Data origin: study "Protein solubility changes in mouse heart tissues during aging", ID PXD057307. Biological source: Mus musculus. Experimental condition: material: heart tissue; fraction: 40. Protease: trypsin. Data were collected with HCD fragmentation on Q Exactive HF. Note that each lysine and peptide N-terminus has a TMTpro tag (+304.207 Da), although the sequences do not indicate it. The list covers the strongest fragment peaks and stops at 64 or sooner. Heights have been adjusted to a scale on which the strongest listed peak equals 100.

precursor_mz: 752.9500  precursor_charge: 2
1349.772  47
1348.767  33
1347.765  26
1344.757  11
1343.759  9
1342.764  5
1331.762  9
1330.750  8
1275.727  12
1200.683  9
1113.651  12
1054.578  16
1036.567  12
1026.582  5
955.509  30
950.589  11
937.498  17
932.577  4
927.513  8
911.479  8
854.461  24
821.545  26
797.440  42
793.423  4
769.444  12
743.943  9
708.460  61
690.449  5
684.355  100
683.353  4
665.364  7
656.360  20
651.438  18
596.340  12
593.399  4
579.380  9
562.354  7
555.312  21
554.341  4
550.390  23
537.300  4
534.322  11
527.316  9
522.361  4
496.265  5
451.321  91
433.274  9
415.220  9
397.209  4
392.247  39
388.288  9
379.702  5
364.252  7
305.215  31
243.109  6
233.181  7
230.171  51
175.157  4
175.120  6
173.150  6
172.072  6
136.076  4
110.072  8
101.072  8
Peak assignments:
ion	m/z
imm. Y	136.076
intact tag	305.215
a1	364.252
b1	392.247
y1	451.321
a2	527.316
b2-H2O	537.300
y2	550.390
b2	555.312
y3	651.438
a3	656.360
b3	684.355
y4-H2O	690.449
y4	708.460
parent-H2O 2+	743.943
a4	769.444
b4	797.440
y5	821.545
b5	854.461
a6	927.513
y6-H2O	932.577
b6-H2O	937.498
y6	950.589
b6	955.509
a7	1026.582
b7-H2O	1036.567
b7	1054.578
y7	1113.651
Matches:
1. SYEIGTVK (99%)
PTMs: only the fixed ones | Theoretical neutral mass: 1503.8794 Da | Error: +4.0 ppm | Order taken from the database: none